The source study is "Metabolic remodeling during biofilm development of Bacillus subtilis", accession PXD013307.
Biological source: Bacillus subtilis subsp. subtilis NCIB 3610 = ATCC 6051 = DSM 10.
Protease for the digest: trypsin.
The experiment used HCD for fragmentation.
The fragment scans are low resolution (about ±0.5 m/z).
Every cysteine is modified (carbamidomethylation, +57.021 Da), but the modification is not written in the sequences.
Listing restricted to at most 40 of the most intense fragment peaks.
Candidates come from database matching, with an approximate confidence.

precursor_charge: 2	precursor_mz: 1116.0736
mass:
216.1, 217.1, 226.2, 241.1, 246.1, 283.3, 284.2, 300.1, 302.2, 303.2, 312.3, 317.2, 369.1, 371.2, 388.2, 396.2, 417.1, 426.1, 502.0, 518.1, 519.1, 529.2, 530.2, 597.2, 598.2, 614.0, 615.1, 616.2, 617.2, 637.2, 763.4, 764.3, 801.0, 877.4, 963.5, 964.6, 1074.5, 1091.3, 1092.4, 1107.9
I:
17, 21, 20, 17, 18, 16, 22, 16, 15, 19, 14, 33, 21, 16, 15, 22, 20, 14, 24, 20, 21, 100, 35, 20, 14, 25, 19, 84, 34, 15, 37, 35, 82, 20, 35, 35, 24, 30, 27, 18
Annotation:
m/z 529.2: y5
m/z 616.2: y6
m/z 763.4: y7
m/z 530.2: y5 isotope
m/z 963.5: y9
m/z 617.2: y6 isotope
m/z 317.2: y3
m/z 1074.5: y10-NH3
m/z 284.2: b3-H2O
m/z 417.1: b4
m/z 518.1: b5
m/z 246.1: y2
m/z 300.1: y3-NH3
m/z 302.2: b3
First choice: GMIDTNPQGLLQSLFSPDAVK, probability 99%
Chemical formula: C98H159N25O32S
Calculated monoisotopic mass: 2230.1304 Da
Precursor error: +1.0 ppm
Explained intensity: 45%
Cleavages seen: 9 of 20
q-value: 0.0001
Organism: Bacillus subtilis
Measured neutral mass: 2230.133 Da
Residues whose order the peaks leave open: G1-I3, N6-Q12, S13-L14, P17-D18, V20-K21